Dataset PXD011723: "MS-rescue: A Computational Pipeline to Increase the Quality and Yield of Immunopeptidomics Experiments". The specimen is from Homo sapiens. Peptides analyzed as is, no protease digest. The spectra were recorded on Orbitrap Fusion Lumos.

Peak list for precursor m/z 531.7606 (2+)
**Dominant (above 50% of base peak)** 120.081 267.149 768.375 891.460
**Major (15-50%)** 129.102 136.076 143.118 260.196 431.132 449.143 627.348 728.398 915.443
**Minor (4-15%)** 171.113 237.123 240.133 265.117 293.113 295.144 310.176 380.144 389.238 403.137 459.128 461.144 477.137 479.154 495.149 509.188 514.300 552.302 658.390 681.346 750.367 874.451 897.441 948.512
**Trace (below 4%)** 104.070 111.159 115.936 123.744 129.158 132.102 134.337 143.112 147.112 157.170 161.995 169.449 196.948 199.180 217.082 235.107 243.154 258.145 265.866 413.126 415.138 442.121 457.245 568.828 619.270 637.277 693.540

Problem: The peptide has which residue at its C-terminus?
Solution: Leucine or isoleucine, L/I.

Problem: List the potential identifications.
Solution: FFSEYEKL
P(correct): 0.99
Competing matches: none close

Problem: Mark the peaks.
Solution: y1 +L = 132.102; y2 +K = 260.196; y3 +E = 389.238; y4 +Y = 552.302; y5 +E = 681.346; y6 +S = 768.375; y7 +F = 915.443; b2 +FF = 295.144; y6-H2O = 750.367; y7-H2O = 897.441; a2 = 267.149; internal SE = 217.082; internal FS = 235.107; internal EK-H2O = 240.133; internal EK = 258.145; internal EY-CO = 265.117; internal EY = 293.113; internal SEY = 380.144; internal SEYE = 509.188; F immonium = 120.081; Y immonium = 136.076
Probably co-isolated: AVYTGLFYK, 2+, precursor 531.29. Ions: y1 = 147.112; b2 = 171.113; y2 = 310.176; y3 = 457.245; y5 = 627.348; y6 = 728.398; y7 = 891.460